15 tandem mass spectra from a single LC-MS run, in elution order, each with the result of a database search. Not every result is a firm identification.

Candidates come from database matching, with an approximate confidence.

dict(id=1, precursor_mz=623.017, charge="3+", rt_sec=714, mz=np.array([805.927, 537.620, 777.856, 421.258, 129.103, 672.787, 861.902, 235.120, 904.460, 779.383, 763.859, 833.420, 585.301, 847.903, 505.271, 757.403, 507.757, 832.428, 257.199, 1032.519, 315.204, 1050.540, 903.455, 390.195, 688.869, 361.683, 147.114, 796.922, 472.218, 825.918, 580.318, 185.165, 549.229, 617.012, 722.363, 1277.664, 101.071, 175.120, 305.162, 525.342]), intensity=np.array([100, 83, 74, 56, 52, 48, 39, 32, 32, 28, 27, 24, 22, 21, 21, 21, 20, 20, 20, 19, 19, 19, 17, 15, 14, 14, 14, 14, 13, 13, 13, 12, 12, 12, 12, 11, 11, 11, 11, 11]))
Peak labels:
- b_2++, 129.103
- y_1+, 147.114
- b_2+, 257.199
- y_6++, 361.683
- y_7++, 390.195
- internal IGHI, 421.258
- y_4+, 472.218
- y_14+++, 505.271
- y_15+++, 537.620
- y_16+++, 580.318
- y_5+, 585.301
- precursor-H2O+++, 617.012
- y_13++, 688.869
- y_6+, 722.363
- y_14++, 757.403
- y_7+, 779.383
- y_15-H2O++, 796.922
- y_15++, 805.927
- y_10-H2O+, 1032.519
- y_10+, 1050.540
- y_12+, 1277.664
Best hit: KKPHVNIGTIGHIDH[Oxidation]GK
Posterior probability: 0.70

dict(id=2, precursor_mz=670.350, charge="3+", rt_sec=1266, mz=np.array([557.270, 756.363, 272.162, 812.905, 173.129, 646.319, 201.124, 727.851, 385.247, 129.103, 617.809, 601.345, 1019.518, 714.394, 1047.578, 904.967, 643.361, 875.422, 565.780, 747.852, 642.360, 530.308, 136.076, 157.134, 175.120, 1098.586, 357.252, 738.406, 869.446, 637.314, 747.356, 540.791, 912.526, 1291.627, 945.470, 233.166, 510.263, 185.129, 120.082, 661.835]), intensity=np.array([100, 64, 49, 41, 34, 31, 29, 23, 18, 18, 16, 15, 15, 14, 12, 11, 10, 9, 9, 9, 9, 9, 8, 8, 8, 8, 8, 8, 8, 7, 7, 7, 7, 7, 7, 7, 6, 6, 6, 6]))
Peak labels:
- Imm-Y, 136.076
- internal AI-CO, 157.134
- a_2+, 173.129
- y_1+, 175.120
- internal AI, 185.129
- b_2+, 201.124
- b_3+, 272.162
- a_4+, 357.252
- b_4+, 385.247
- y_9++, 510.263
- y_4+, 530.308
- y_10-NH3++, 565.780
- y_5+, 601.345
- y_11++, 617.809
- y_12-H2O++, 637.314
- y_12++, 646.319
- y_13++, 727.851
- y_6+, 738.406
- y_14-H2O++, 747.356
- y_14-NH3++, 747.852
- y_14++, 756.363
- y_15++, 812.905
- y_16++, 869.446
- y_17++, 904.967
- y_8-NH3+, 945.470
- y_9+, 1019.518
- y_12+, 1291.627
Best hit: TVAIIGYGSQGH[Oxidation]AHAQNLR
Posterior probability: 0.70

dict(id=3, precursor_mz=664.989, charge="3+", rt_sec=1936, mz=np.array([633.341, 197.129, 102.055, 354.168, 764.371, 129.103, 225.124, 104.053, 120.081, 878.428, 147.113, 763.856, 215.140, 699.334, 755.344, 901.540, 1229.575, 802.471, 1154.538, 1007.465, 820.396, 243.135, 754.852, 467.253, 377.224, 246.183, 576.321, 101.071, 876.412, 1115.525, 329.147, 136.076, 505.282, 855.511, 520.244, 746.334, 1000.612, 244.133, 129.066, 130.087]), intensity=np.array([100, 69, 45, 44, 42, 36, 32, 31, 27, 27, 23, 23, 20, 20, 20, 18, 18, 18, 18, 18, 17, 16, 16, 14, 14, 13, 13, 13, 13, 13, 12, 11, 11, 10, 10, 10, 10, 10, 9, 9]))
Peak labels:
- Imm-Q, 101.071
- a_1+, 102.055
- Imm-M, 104.053
- Imm-F, 120.081
- internal GA, 129.066
- y_1-H2O+, 129.103
- y_1-NH3+, 130.087
- y_1+, 147.113
- a_2+, 215.140
- b_2-H2O+, 225.124
- b_2+, 243.135
- internal DK, 244.133
- y_2+, 246.183
- b_3+, 354.168
- y_3+, 377.224
- b_4+, 467.253
- y_4+, 505.282
- internal EDKF, 520.244
- y_5+, 576.321
- y_6+, 633.341
- y_12++, 699.334
- y_13-H2O++, 754.852
- y_13-NH3++, 755.344
- y_13++, 763.856
- y_14++, 820.396
- y_8+, 878.428
- y_9+, 1007.465
- b_9+, 1115.525
- y_10+, 1154.538
- b_10+, 1229.575
Best hit: EIE[Dehydrated]LEDKFENMGAQMVK
Posterior probability: 0.75
Other contenders: EIELE[Dehydrated]DKFENMGAQMVK - 0.10
Positional isomers that this scan does not fully resolve.

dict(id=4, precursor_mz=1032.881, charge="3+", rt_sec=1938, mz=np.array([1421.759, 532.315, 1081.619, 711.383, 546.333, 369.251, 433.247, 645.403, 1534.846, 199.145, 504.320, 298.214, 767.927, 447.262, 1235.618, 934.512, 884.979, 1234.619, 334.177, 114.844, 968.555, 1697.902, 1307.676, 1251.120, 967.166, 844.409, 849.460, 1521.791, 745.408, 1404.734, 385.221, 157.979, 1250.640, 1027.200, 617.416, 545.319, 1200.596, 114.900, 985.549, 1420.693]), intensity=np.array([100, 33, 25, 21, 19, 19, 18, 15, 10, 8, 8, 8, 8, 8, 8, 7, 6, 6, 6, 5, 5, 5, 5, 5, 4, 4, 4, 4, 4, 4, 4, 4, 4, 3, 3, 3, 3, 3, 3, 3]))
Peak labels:
- b_2+, 199.145
- b_3+, 385.221
- y_9+, 968.555
Best hit: VVWVLTHDSIGVGEDGPTHQPVEQLGGLR as its M+1 isotope
Posterior probability: 0.50

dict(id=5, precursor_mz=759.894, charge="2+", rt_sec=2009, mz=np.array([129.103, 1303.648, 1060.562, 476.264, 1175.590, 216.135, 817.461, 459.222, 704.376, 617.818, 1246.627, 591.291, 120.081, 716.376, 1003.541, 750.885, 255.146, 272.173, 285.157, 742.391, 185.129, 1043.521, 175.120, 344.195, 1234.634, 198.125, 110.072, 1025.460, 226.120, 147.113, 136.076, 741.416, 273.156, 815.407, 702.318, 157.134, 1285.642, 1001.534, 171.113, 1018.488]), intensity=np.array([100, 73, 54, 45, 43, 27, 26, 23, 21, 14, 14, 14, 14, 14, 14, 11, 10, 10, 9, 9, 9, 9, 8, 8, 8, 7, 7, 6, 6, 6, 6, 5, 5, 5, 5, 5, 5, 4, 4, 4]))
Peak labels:
- Imm-F, 120.081
- y_1+, 175.120
- b_2-H2O+, 198.125
- b_2+, 216.135
- b_3-H2O+, 255.146
- y_2+, 272.173
- b_3+, 273.156
- b_4+, 344.195
- b_5+, 459.222
- y_4+, 476.264
- y_5+, 591.291
- b_7+, 702.318
- y_6+, 704.376
- y_13++, 716.376
- precursor-H2O++, 750.885
- b_8+, 815.407
- y_7+, 817.461
- y_8+, 1003.541
- b_10+, 1043.521
- y_9+, 1060.562
- y_10+, 1175.590
- y_11+, 1246.627
- y_12-H2O+, 1285.642
- y_12+, 1303.648
Best hit: SKGAN[Deamidated]GWLLDGFPR
Posterior probability: 0.99

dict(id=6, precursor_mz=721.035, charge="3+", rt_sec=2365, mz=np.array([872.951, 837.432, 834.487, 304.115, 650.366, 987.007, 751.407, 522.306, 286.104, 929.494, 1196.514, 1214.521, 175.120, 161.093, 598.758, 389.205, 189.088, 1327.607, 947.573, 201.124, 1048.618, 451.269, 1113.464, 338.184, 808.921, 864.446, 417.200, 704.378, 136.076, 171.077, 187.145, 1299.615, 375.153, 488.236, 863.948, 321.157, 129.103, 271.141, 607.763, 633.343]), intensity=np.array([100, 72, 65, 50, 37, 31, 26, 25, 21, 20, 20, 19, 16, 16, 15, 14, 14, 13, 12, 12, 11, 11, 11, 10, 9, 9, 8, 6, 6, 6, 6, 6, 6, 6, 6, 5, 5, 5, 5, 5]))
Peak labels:
- Imm-Y, 136.076
- a_2+, 161.093
- b_2-H2O+, 171.077
- y_1+, 175.120
- b_2+, 189.088
- internal AQA, 271.141
- b_3-H2O+, 286.104
- b_3+, 304.115
- y_2-NH3+, 321.157
- y_2+, 338.184
- a_4+, 389.205
- b_4+, 417.200
- y_3+, 451.269
- b_5+, 488.236
- y_4+, 522.306
- y_5-NH3+, 633.343
- y_5+, 650.366
- y_6-NH3+, 704.378
- y_15++, 808.921
- y_7+, 834.487
- y_16++, 837.432
- y_17-H2O++, 863.948
- y_17-H2O++ iso1, 864.446
- y_17++, 872.951
- y_18++, 929.494
- y_8+, 947.573
- y_19++, 987.007
- y_9+, 1048.618
- b_12+, 1113.464
- b_13-H2O+, 1196.514
- b_13+, 1214.521
- a_14+, 1299.615
- b_14+, 1327.607
Best hit: TSDIAGDGTTTATILAQAIYR plus a sodium ion in place of a proton (+21.982 Da), site not determined
Posterior probability: 0.90

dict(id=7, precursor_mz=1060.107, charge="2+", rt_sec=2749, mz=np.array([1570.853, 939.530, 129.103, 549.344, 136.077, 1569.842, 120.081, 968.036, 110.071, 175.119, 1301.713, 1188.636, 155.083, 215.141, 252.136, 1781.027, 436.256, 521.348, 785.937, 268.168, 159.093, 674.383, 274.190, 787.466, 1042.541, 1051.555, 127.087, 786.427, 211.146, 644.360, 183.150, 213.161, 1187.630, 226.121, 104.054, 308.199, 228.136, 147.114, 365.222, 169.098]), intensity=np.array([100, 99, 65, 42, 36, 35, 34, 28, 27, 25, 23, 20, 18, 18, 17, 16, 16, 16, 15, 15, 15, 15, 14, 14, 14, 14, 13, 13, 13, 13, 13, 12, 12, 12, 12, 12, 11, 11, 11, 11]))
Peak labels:
- y_1+, 175.119
- b_5+, 436.256
- a_6+, 521.348
- b_6+, 549.344
- y_6+, 674.383
- y_7+, 787.466
- y_11+, 1187.630
- y_11+ iso1, 1188.636
- y_15+, 1569.842
- y_15+ iso1, 1570.853
Best hit: LAGPPLPTALEGVDIGEVLTR as its M+1 isotope
Posterior probability: 0.85

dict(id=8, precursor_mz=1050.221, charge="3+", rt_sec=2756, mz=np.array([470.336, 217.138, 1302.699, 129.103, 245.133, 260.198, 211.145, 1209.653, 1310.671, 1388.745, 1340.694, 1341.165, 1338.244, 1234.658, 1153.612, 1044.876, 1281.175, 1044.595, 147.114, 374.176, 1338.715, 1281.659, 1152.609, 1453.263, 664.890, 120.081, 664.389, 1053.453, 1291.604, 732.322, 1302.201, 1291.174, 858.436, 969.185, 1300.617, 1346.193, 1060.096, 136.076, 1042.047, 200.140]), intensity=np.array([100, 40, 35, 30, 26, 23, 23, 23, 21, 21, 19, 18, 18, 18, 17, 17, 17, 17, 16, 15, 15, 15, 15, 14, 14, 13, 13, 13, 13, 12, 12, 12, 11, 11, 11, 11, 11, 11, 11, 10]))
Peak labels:
- Imm-F, 120.081
- y_1-H2O+, 129.103
- y_1+, 147.114
- a_2+, 217.138
- b_2+, 245.133
- y_2+, 260.198
- b_3+, 374.176
- y_4+, 470.336
- y_12++, 664.389
- y_12++ iso1, 664.890
- b_7+, 732.322
- b_10+, 1053.453
- y_22++, 1152.609
- y_25++, 1302.201
- y_25++ iso1, 1302.699
Best hit: MLETAGEIADGVLINASNPKDFEAAVPLIK plus a sodium ion in place of a proton (+21.982 Da), site not determined
Posterior probability: 0.40

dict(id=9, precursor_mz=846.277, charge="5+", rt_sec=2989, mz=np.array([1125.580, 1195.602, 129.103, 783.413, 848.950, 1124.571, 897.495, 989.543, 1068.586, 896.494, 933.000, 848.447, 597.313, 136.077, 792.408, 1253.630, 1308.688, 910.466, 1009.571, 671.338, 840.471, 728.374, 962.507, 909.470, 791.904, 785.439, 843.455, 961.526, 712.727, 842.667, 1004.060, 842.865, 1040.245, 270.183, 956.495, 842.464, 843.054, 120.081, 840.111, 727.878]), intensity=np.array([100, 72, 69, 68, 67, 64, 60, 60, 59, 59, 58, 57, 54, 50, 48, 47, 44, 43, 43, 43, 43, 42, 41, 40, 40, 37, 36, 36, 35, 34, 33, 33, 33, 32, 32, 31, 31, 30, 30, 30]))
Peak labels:
- y_5+, 597.313
- b_20+++, 712.727
- y_7+, 783.413
- precursor-H2O^5, 842.464
- precursor-NH3^5, 842.667
- precursor-NH3^5 iso1, 842.865
- y_8+, 896.494
- y_16++, 897.495
- y_17++, 933.000
- y_18++, 989.543
- b_19++, 1004.060
- y_9+, 1009.571
- b_29+++, 1040.245
- b_20++, 1068.586
Best hit: KGISVLIEKPIADTIENANEIIAEAEKNNVILSVGHVER as its M+1 isotope
Posterior probability: 0.90

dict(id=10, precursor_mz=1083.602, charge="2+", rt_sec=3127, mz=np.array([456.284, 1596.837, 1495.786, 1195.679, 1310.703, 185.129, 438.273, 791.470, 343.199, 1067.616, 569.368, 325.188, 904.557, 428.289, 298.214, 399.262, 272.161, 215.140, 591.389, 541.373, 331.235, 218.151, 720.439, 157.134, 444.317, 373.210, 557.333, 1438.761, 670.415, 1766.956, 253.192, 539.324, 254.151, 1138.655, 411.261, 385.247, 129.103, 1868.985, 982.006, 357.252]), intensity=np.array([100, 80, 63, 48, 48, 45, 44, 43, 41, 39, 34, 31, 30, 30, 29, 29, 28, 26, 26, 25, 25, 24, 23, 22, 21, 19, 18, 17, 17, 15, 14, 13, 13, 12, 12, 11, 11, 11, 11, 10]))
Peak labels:
- y_1-H2O+, 129.103
- a_2+, 157.134
- b_2+, 185.129
- internal IT, 215.140
- y_2+, 218.151
- internal ITG-H2O, 254.151
- internal ITG, 272.161
- b_3+, 298.214
- y_3+, 331.235
- internal TGIT, 373.210
- internal LITG, 385.247
- b_4+, 399.262
- a_5+, 428.289
- b_5-H2O+, 438.273
- y_4+, 444.317
- b_5+, 456.284
- a_6+, 541.373
- b_6+, 569.368
- y_5+, 591.389
- b_7+, 670.415
- y_6+, 720.439
- y_7+, 791.470
- y_8+, 904.557
- y_9+, 1067.616
- y_10+, 1138.655
- y_11+, 1195.679
- y_12+, 1310.703
- y_13+, 1438.761
- y_14+, 1495.786
- y_15+, 1596.837
Best hit: ALITGITGQDGAYLAEFLLAK as its M+1 isotope
Posterior probability: 0.99

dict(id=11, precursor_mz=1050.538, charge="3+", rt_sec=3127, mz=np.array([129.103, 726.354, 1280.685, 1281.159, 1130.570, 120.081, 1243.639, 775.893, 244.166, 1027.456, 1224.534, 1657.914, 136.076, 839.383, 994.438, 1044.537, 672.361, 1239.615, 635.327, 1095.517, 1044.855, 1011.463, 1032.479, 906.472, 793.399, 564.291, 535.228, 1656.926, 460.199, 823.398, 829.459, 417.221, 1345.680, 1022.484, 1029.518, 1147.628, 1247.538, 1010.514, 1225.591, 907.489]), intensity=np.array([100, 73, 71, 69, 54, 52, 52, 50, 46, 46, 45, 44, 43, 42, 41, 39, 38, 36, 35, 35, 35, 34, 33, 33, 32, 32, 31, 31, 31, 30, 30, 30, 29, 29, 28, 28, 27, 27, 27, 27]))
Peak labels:
- Imm-F, 120.081
- y_1-H2O+, 129.103
- y_2+, 244.166
- b_4+, 460.199
- y_6+, 672.361
- b_14++, 726.354
- b_15++, 775.893
- b_10+, 994.438
- b_19++, 1010.514
- y_9+, 1029.518
- precursor-H2O+++, 1044.537
- precursor-NH3+++, 1044.855
- y_10+, 1130.570
- y_21-H2O++, 1147.628
- b_12+, 1224.534
- b_23++, 1239.615
- y_11+, 1243.639
- y_25++, 1345.680
Best hit: RGMDFGSSGVTEKVVN[Deamidated]QLLTELDGLEEPK
Posterior probability: 0.70
Other contenders: RGMDFGSSGVTEKVVNQ[Deamidated]LLTELDGLEEPK - 0.15

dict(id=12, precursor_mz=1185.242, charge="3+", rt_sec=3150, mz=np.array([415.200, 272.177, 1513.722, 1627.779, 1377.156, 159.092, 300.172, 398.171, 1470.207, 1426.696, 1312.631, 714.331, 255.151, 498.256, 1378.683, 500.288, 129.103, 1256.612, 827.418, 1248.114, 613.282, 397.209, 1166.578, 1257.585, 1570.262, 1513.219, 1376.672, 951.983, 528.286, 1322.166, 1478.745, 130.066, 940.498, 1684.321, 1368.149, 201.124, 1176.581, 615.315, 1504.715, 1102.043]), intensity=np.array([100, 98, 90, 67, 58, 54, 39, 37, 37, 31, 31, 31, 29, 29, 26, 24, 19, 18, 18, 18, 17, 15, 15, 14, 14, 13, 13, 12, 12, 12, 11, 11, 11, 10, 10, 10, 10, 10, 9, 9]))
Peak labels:
- y_1-H2O+, 129.103
- Imm-W, 159.092
- internal IS, 201.124
- a_2+, 272.177
- b_2+, 300.172
- y_3+, 397.209
- b_3+, 415.200
- y_4+, 498.256
- a_4+, 500.288
- b_4+, 528.286
- y_5+, 613.282
- b_5+, 615.315
- y_6+, 714.331
- y_7+, 827.418
- y_8+, 940.498
- y_20++, 1102.043
- y_21++, 1166.578
- y_22++, 1248.114
- y_11+, 1256.612
- y_23++, 1312.631
- y_24-H2O++, 1368.149
- y_24++, 1377.156
- y_13+, 1426.696
- y_26++, 1470.207
- y_27-H2O++, 1504.715
- y_14+, 1513.722
- y_28++, 1570.262
- y_29++, 1627.779
- y_30++, 1684.321
Best hit: WLDISSVEEYEDAIFKN[Deamidated]SGLSNDIITDTYSK
Posterior probability: 0.60
Other contenders: WLDISSVEEYEDAIFKNSGLSN[Deamidated]DIITDTYSK - 0.20; WLDISSVEEYEDAIFKNSGLSNDIITDTYSK as its M+1 isotope - 0.05
The extra dalton could be deamidation or an isotope peak.

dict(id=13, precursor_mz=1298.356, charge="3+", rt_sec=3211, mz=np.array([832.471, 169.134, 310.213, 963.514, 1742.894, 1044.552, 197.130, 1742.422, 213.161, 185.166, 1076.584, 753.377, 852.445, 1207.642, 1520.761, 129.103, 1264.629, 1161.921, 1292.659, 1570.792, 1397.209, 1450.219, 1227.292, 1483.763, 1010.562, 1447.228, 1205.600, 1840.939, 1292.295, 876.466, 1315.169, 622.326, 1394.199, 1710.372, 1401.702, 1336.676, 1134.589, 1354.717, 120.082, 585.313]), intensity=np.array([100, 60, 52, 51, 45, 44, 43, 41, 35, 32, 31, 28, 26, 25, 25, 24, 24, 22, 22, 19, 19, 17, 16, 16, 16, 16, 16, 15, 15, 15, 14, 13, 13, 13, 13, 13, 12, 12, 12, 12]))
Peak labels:
- Imm-F, 120.082
- internal PV-CO, 169.134
- a_2+, 185.166
- internal PV, 197.130
- b_2+, 213.161
- b_3+, 310.213
- internal PLM[Oxidation]NI, 585.313
- y_6+, 622.326
- y_8+, 832.471
- y_9+, 963.514
- y_10+, 1076.584
- y_11+, 1207.642
- y_34+++, 1227.292
- y_12-H2O+, 1336.676
- y_12+, 1354.717
- y_27++, 1450.219
- y_13+, 1483.763
- b_29-NH3++, 1570.792
Best hit: VLPVPLM[Oxidation]NIIN[Deamidated]GGAHAPNNLDIQEFMIMPIGAATFR as its M+1 isotope
Posterior probability: 0.25
Other contenders: VLPVPLM[Oxidation]NIINGGAHAPNN[Deamidated]LDIQEFMIMPIGAATFR as its M+1 isotope - 0.20; VLPVPLM[Oxidation]NIINGGAHAPN[Deamidated]NLDIQEFMIMPIGAATFR as its M+1 isotope - 0.20; VLPVPLM[Oxidation]NIINGGAHAPNNLDIQEFMIMPIGAATFR as its M+2 isotope - 0.10
The extra dalton could be deamidation or an isotope peak.

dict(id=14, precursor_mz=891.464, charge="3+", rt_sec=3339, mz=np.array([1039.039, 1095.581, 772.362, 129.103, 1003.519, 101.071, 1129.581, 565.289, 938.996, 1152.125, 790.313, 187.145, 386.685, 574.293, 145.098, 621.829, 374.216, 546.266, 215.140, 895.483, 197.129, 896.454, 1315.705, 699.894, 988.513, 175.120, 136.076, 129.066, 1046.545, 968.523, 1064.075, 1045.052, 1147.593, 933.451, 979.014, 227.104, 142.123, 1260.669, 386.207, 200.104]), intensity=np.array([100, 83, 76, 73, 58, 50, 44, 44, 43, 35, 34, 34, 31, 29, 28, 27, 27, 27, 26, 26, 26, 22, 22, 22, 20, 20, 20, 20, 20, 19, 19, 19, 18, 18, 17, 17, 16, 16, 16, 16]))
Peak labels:
- Imm-Q, 101.071
- y_1+, 175.120
- y_8+, 968.523
- y_11+, 1315.705
Best hit: NGAGLM[Oxidation]GVGVQAGDISFIEDLTHVVR as its M+1 isotope
Posterior probability: 0.45
Other contenders: N[Deamidated]GAGLM[Oxidation]GVGVQAGDISFIEDLTHVVR - 0.05
The extra dalton could be deamidation or an isotope peak.

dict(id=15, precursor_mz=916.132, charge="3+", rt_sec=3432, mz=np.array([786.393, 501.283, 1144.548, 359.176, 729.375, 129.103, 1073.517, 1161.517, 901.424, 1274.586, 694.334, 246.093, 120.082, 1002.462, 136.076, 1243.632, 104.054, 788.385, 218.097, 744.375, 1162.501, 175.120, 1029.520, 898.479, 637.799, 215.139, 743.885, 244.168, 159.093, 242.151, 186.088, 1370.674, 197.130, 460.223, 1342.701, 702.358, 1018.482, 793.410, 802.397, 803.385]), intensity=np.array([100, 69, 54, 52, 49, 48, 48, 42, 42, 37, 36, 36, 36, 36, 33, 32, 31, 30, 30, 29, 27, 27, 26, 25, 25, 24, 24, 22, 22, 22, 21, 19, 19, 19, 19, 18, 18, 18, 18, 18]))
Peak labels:
- Imm-M, 104.054
- y_1+, 175.120
- internal IT-H2O, 197.130
- internal IT, 215.139
- a_2+, 218.097
- internal GAI, 242.151
- b_2+, 246.093
- b_3+, 359.176
- b_4+, 460.223
- y_4+, 501.283
- y_6+, 729.375
- y_7+, 786.393
- y_8+, 901.424
- y_9+, 1002.462
- y_10+, 1073.517
- y_11+, 1144.548
- y_12+, 1243.632
- y_13+, 1342.701
Best hit: NMITGAAQM[Oxidation]DGAIIVVAATDGPMPQTR as its M+1 isotope
Posterior probability: 0.95

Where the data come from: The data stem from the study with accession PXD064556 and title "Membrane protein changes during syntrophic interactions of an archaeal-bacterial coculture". Species listed for the study: Nitratidesulfovibrio vulgaris str. Hildenborough and Methanococcus maripaludis S2. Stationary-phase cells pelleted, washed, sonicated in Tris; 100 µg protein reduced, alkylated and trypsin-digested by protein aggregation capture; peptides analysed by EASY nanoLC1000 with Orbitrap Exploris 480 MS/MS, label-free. Conditions of this sample: material: whole cells; medium: CCMA medium, anaerobic, 37 °C; time: stationary phase. Digested with trypsin. Tandem mass spectra were obtained on Orbitrap Exploris 480 by means of HCD fragmentation.